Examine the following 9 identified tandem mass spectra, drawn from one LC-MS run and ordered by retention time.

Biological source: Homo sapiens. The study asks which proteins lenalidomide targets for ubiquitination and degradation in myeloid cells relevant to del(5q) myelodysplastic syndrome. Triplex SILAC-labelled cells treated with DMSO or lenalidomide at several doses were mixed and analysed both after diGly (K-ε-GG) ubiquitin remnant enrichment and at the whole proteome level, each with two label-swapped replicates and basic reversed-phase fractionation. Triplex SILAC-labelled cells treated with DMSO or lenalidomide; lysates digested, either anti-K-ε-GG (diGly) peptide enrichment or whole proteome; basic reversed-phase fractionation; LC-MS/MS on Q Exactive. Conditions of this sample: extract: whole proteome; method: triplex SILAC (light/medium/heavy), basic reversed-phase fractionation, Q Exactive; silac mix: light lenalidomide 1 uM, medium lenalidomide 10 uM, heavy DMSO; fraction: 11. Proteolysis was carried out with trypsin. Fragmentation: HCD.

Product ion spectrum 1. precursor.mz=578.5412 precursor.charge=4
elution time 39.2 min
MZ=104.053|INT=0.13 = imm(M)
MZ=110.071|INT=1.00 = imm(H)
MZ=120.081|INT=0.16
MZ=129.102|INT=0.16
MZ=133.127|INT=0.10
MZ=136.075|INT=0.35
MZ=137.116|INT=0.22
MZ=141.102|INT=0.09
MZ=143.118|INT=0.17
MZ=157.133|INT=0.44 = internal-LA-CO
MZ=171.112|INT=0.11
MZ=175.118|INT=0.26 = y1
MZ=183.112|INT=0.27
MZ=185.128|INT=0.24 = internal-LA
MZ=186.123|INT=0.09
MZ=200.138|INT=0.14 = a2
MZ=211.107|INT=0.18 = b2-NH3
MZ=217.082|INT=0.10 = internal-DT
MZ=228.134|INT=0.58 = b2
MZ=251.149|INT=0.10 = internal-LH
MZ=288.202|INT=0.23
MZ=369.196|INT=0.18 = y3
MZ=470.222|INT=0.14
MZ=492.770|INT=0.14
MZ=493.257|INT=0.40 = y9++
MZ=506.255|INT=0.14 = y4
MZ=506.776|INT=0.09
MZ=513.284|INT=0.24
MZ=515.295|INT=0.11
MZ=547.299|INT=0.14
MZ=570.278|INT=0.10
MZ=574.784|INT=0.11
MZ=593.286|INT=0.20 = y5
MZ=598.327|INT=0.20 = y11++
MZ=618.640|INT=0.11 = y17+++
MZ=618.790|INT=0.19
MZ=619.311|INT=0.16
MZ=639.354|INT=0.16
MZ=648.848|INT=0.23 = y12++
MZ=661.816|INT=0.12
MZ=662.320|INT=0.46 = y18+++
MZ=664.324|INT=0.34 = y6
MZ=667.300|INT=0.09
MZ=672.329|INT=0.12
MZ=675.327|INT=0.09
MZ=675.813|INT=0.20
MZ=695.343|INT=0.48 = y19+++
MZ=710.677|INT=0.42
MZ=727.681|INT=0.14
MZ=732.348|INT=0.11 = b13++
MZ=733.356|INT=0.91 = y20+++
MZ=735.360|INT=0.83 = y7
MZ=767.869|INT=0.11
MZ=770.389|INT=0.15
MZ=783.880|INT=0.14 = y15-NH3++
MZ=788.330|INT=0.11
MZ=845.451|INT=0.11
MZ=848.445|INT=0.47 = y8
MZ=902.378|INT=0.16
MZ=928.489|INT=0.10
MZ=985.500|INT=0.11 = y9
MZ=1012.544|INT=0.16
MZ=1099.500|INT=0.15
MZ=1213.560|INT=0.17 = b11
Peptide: INVMNRGDDTPLHLAASHGHR, 99%
PTMs: none; Calculated mass: 2310.1400 Da; Protein match: Scaffold protein ILK (ILK, Q13418)

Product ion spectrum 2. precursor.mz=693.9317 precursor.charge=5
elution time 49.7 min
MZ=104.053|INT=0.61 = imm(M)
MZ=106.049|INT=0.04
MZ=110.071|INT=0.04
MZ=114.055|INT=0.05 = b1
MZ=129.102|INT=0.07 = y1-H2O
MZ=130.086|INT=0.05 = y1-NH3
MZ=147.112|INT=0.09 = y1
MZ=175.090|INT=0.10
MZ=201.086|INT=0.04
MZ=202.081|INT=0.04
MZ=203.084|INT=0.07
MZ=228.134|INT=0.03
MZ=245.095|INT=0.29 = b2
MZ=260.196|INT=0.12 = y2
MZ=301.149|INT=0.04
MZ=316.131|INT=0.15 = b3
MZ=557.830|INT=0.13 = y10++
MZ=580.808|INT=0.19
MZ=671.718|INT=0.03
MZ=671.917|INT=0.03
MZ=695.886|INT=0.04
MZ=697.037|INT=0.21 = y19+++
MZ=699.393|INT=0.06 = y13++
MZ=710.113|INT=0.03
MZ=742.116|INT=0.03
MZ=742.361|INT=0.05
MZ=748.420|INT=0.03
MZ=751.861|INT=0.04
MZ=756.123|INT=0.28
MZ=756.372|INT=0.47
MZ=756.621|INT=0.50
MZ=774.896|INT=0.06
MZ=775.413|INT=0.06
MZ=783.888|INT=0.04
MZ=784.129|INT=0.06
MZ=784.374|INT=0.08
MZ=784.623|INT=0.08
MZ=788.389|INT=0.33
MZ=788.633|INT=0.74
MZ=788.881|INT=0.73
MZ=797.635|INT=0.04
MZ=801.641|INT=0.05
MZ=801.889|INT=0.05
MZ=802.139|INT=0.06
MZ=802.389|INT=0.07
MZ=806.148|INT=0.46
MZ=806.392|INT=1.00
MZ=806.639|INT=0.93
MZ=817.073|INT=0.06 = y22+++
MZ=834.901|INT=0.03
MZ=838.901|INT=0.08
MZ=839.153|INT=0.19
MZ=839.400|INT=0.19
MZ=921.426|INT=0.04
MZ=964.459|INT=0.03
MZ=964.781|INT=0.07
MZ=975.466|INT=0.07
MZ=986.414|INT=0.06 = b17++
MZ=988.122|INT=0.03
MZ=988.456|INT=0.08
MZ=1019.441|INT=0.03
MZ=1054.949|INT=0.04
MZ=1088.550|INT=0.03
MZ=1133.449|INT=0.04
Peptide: [Acetyl]-AMAEGERTEC[Carbamidomethyl]AEPPRDEPPADGALKRAEELK, 90%
PTMs: acetylation on the N-terminus and carbamidomethylation on C10; Calculated mass: 3464.6300 Da; Protein match: Serine/threonine-protein phosphatase 5 (PPP5C, P53041)

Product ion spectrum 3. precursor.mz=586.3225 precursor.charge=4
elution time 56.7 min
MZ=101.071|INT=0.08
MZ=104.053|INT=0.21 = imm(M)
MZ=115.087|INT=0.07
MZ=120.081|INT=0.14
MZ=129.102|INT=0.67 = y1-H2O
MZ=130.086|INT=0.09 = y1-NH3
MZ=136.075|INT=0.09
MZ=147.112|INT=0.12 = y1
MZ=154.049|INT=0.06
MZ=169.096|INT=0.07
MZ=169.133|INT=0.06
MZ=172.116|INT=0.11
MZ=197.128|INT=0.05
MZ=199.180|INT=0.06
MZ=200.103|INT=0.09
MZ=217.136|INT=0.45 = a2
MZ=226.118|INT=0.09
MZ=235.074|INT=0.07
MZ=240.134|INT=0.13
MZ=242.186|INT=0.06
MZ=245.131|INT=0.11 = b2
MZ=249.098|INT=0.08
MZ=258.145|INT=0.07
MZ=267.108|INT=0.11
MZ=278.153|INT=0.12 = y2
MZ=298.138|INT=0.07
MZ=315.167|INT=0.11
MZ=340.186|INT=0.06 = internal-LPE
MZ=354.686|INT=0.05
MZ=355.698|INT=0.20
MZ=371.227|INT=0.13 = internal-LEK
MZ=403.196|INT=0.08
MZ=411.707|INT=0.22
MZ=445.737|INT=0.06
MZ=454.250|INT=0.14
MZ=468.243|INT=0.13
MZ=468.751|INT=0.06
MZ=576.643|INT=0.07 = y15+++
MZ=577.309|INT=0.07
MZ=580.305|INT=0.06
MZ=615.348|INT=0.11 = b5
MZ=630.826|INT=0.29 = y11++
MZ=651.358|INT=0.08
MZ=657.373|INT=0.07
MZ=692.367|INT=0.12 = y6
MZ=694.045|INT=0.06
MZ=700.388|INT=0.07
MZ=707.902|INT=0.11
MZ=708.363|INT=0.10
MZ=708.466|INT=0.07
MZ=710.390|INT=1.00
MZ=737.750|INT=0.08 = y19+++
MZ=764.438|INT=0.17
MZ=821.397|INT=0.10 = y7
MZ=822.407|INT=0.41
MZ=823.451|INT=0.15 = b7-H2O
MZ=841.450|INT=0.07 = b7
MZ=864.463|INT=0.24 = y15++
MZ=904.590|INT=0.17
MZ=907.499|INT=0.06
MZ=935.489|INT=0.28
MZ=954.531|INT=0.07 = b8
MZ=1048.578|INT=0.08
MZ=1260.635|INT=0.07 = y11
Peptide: MLEKLPELKPVDKESEVVMK, 99%
PTMs: none; Calculated mass: 2341.2637 Da; Protein match: ATP-binding cassette sub-family F member 3 (ABCF3, Q9NUQ8)

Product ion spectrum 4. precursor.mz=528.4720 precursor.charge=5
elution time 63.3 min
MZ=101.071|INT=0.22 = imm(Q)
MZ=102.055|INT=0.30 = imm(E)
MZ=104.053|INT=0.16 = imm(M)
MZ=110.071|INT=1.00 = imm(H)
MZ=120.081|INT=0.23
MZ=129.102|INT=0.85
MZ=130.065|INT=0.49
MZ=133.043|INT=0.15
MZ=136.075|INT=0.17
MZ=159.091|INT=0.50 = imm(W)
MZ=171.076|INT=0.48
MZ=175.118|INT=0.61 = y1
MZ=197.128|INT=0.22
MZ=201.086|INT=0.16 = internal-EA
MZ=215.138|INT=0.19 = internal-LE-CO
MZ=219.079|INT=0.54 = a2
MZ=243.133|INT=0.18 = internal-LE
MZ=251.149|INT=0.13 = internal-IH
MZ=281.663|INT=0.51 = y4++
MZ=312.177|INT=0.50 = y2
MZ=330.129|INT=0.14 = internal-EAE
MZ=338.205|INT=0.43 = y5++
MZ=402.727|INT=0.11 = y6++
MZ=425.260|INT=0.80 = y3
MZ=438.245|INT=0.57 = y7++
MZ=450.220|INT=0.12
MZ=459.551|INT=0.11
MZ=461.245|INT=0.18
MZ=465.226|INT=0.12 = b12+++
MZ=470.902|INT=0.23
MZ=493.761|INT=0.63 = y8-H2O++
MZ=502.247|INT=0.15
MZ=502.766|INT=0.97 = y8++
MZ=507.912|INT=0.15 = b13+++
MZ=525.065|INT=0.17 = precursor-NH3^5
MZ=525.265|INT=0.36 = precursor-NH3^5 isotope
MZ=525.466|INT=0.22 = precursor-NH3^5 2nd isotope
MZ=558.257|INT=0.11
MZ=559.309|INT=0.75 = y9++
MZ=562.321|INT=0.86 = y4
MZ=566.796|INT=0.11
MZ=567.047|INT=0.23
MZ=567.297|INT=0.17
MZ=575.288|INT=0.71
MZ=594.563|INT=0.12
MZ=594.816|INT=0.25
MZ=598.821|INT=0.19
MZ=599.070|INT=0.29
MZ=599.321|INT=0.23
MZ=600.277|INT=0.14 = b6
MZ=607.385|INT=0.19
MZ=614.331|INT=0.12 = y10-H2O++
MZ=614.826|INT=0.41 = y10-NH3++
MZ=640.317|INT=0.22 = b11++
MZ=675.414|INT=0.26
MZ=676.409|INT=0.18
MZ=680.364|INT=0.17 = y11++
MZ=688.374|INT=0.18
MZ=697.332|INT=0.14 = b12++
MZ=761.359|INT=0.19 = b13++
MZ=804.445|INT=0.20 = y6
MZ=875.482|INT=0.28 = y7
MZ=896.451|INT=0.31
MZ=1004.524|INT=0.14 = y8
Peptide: DMKGPAHDKLWNQLEAEIHLHR, 99%
PTMs: none; Calculated mass: 2637.3234 Da; Protein match: Golgi-associated PDZ and coiled-coil motif-containing protein (GOPC, Q9HD26)

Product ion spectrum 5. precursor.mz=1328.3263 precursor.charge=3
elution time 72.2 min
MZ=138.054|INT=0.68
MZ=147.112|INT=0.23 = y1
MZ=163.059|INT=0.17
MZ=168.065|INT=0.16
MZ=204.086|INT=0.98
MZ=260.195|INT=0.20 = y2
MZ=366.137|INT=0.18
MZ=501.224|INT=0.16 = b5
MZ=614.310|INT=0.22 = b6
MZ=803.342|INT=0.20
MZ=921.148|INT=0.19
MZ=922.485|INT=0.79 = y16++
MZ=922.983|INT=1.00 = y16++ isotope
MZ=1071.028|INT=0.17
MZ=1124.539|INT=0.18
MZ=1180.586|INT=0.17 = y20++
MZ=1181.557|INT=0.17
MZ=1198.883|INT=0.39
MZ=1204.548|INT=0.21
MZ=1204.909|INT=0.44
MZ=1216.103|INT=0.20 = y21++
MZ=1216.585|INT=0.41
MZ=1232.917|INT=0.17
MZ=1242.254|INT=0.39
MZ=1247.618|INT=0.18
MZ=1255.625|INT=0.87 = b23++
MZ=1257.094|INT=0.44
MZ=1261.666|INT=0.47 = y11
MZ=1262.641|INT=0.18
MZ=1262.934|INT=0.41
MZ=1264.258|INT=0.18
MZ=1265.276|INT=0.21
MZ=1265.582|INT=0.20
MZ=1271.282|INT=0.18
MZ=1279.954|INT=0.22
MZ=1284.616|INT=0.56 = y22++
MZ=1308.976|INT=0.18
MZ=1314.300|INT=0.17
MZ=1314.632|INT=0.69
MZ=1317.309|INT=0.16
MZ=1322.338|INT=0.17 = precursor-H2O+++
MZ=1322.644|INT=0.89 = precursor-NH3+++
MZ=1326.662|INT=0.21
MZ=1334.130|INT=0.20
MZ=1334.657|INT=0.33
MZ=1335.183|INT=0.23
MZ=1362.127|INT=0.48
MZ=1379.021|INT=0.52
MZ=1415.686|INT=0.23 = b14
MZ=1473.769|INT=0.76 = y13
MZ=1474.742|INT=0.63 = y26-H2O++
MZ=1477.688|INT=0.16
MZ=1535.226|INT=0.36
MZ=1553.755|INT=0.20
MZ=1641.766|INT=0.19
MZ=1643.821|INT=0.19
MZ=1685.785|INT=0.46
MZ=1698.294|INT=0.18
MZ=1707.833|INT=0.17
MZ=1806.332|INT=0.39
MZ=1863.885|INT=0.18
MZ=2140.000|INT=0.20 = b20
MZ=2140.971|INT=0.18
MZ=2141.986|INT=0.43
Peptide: ATAEQISSQTGNKVHAIQC[Carbamidomethyl]DVRDPDMVQNTVSELIK, 90%
PTMs: carbamidomethylation on C19; Calculated mass: 3981.9524 Da; Protein match: 2,4-dienoyl-CoA reductase [(3E)-enoyl-CoA-producing], mitochondrial (DECR1, Q16698)

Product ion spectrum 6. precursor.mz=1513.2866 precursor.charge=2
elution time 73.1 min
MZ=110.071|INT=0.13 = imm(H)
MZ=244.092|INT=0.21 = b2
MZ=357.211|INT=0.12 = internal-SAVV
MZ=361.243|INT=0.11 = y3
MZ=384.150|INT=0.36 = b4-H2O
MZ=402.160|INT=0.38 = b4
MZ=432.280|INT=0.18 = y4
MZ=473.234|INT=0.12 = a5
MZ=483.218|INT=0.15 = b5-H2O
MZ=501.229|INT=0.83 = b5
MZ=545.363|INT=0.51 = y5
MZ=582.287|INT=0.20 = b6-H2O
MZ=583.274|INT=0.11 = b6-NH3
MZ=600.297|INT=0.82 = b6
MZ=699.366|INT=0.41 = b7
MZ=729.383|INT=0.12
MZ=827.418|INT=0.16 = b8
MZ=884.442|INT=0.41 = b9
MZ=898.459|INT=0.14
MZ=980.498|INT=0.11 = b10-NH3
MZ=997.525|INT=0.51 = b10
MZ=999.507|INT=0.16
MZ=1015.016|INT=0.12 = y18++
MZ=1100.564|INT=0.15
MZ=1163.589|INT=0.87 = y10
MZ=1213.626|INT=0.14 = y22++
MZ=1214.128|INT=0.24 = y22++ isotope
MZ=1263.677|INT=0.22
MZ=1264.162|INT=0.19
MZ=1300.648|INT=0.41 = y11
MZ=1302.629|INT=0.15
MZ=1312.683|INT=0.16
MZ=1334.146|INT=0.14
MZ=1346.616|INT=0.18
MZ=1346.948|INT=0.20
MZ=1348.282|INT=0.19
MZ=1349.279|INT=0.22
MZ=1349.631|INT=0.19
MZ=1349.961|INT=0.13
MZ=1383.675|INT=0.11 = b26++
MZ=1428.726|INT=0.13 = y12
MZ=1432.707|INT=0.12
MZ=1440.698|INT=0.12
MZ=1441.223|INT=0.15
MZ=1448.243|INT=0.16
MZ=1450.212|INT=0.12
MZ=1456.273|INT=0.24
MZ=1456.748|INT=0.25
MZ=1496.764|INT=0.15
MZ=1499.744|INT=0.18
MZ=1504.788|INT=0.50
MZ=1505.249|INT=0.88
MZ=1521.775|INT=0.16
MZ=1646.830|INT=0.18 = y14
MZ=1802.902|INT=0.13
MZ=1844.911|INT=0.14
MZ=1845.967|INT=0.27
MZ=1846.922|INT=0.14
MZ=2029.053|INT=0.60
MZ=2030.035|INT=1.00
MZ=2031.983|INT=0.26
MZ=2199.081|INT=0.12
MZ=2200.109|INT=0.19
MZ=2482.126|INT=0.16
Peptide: DQSAVVVQGLPEGVAFKHPENYDLATLK, 99%
PTMs: none; Calculated mass: 3024.5557 Da; Protein match: General transcription factor II-I (GTF2I, P78347)

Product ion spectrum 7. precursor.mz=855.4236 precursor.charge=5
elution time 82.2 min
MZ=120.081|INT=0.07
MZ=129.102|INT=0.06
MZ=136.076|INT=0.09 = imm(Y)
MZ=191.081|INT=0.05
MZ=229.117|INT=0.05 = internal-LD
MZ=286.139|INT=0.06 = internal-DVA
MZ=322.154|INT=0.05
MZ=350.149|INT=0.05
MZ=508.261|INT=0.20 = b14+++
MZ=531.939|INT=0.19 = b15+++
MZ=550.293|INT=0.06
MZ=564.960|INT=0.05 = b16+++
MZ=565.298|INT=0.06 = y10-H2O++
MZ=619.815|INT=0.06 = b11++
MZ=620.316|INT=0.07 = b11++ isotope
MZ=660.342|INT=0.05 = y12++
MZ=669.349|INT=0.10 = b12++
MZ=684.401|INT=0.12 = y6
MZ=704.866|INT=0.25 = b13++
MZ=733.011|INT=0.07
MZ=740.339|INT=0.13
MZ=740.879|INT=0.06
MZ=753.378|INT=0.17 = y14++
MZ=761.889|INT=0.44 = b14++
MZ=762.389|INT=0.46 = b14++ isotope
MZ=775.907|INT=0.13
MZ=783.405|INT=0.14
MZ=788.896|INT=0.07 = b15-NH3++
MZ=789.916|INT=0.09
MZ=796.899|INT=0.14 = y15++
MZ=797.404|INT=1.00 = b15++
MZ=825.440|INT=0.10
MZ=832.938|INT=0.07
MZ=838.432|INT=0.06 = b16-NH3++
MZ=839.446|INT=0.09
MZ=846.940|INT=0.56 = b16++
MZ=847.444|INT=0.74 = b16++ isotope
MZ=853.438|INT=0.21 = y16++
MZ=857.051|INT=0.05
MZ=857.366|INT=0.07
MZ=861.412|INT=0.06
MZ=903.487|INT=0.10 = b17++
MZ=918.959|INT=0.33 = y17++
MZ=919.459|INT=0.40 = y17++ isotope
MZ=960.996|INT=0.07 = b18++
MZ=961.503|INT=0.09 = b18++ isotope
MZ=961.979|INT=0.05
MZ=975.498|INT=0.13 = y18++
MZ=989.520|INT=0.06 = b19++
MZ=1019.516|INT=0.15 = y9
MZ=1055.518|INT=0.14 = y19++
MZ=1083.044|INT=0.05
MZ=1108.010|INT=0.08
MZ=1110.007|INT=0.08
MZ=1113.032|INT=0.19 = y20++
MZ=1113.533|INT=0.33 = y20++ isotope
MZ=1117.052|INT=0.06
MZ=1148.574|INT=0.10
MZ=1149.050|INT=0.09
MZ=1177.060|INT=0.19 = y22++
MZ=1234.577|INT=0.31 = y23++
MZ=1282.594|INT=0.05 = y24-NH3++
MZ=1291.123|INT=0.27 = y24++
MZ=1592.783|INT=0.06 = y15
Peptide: [Carbamyl]-KPRPTRAEGSDVANAVLDGADC[Carbamidomethyl]IMLSGETAKGDYPLEAVR, 90%
PTMs: carbamylation on the N-terminus and carbamidomethylation on C22; Calculated mass: 4272.0903 Da; Protein match: Pyruvate kinase PKM (PKM, P14618)

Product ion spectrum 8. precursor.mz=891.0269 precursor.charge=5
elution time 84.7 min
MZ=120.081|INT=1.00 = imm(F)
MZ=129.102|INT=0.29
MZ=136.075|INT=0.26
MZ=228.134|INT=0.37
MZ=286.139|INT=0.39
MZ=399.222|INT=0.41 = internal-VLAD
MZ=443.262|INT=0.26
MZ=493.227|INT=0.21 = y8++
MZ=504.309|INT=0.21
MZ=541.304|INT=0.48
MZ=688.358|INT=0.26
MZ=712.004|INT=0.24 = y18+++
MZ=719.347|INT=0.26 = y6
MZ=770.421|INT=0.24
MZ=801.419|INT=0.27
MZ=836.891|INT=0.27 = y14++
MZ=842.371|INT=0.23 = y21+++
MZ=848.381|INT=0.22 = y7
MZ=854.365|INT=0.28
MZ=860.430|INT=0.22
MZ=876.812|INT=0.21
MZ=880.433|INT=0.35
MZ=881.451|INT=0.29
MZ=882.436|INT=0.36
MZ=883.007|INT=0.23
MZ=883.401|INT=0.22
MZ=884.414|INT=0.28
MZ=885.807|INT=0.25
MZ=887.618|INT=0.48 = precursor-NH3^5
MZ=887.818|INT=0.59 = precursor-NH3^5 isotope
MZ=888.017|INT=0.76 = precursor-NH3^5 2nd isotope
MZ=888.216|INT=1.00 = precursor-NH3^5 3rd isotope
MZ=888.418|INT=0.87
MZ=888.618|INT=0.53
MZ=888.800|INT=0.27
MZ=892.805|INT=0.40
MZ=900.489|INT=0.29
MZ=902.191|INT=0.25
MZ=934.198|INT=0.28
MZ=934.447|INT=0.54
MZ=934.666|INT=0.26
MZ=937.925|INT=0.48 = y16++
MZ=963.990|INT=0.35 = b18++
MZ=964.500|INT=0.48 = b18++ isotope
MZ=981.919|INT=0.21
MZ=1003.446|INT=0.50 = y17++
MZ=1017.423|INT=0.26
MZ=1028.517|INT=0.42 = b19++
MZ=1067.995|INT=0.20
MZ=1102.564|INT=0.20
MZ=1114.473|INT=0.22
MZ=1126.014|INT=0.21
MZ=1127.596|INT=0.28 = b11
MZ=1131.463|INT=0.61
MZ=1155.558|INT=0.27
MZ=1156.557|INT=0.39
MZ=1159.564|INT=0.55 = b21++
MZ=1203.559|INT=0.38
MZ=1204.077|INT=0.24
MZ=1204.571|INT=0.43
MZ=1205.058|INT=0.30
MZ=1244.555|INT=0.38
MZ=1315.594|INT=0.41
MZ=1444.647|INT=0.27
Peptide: RLEAGAMVLADRGVVC[Carbamidomethyl]IDEFDKMSDMDRTAIHEVMEQGR, 90%
PTMs: carbamidomethylation on C16; Calculated mass: 4450.0960 Da; Protein match: DNA replication licensing factor MCM3 (MCM3, P25205)

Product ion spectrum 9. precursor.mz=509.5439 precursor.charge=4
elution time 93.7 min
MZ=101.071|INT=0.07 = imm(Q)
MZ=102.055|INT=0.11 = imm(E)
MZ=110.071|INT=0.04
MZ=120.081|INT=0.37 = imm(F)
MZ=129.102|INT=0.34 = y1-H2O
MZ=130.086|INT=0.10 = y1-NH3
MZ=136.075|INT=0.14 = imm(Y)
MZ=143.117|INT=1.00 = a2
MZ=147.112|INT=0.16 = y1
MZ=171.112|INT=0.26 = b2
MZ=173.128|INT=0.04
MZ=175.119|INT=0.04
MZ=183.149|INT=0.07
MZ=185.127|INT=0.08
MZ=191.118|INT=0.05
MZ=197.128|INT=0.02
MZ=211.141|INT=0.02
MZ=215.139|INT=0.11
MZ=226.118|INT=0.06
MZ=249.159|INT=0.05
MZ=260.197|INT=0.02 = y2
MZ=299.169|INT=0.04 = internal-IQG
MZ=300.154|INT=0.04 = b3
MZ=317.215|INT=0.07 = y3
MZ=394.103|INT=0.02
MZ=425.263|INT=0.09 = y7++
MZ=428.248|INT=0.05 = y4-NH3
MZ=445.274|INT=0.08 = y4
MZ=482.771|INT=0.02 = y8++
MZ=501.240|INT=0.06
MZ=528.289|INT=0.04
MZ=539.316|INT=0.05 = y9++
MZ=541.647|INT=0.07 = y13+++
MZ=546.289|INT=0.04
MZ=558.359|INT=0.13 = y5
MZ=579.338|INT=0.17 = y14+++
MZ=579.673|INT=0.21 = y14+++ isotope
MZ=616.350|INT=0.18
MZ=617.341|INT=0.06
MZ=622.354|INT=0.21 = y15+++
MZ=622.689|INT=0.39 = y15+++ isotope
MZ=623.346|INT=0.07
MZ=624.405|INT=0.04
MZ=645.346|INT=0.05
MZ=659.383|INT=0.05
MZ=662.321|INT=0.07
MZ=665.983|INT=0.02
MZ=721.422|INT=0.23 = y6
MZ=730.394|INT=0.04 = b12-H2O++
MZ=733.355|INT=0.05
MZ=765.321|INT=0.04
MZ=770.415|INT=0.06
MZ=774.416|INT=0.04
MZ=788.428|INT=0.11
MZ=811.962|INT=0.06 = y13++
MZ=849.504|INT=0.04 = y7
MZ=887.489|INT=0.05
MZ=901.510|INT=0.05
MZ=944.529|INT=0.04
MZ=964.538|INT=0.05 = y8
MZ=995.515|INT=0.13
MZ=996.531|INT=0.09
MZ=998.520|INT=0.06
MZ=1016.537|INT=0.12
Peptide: GLELFRLELDKYIQGLK, 99%
PTMs: none; Calculated mass: 2034.1514 Da; Protein match: Protein Njmu-R1 (C17orf75, Q9HAS0)